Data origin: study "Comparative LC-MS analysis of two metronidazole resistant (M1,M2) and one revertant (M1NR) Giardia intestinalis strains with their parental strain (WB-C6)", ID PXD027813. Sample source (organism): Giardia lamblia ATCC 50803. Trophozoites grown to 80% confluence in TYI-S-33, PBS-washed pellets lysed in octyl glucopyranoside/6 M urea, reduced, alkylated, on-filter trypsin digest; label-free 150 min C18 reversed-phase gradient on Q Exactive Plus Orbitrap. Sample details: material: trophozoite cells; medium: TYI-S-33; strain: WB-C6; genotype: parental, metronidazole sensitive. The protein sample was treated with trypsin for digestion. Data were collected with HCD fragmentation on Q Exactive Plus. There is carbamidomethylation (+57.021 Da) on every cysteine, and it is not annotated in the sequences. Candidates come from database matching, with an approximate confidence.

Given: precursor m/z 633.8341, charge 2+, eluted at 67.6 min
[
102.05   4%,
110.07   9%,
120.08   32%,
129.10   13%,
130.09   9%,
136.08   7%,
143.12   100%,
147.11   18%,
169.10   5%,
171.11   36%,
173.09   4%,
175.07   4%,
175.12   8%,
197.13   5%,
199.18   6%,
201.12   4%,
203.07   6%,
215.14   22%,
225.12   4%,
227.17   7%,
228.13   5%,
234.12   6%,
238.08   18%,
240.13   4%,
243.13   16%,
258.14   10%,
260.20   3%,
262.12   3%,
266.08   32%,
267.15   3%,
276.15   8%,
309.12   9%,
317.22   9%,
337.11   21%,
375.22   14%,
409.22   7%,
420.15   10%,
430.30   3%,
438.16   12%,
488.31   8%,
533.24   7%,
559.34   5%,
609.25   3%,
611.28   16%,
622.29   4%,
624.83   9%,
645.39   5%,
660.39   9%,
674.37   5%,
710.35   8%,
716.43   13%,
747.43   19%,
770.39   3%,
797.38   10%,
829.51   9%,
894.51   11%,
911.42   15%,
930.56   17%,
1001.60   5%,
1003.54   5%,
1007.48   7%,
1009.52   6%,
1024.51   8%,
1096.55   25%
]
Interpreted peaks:
- y1, 147.11
- y2, 276.15
- y3, 375.22
- y4, 488.31
- y5, 559.34
- y6, 660.39
- y7, 747.43
- y9, 1009.52
- y10, 1096.55
- b2, 171.11
- b3, 258.14
- y1-H2O, 129.10
- y1-NH3, 130.09
- b3-H2O, 240.13
- a2, 143.12
- TA internal, 173.09
- SD-CO internal, 175.07
- IS internal, 201.12
- SD internal, 203.07
- Imm-E, 102.05
- Imm-F, 120.08
Putative peptide: GISDFSTAIVEK
Estimated probability: 0.99
PTMs: none | Elemental formula: C56H91N13O20 | Residues the ladder does not order: G1-I2, D4-F5